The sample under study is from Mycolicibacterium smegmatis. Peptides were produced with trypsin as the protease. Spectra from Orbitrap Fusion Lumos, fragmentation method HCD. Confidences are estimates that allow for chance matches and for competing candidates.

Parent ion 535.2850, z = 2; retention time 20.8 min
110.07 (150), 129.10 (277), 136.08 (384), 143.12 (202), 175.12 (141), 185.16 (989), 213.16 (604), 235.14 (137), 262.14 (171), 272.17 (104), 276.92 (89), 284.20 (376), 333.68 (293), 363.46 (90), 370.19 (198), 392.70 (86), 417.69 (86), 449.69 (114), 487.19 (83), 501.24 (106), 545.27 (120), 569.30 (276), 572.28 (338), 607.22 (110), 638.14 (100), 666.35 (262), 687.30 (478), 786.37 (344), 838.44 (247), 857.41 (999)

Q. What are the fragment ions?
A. y(1) (175.12) | a(2) (185.16) | b(2) (213.16) | b(3) (284.20) | y(4) (501.24) | y(5) (572.28) | y(6) (687.30) | y(7) (786.37) | y(8) (857.41)

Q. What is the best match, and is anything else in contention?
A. VIAVDANPDR
Confidence: 99%
Other candidates: none
Probable second peptide in the scan: SARTEPPVVPPAEPR (3+), giving y(2) (272.17) | b(5) (545.27) | y(5) (569.30) | y(6) (666.35) | b(8) (838.44)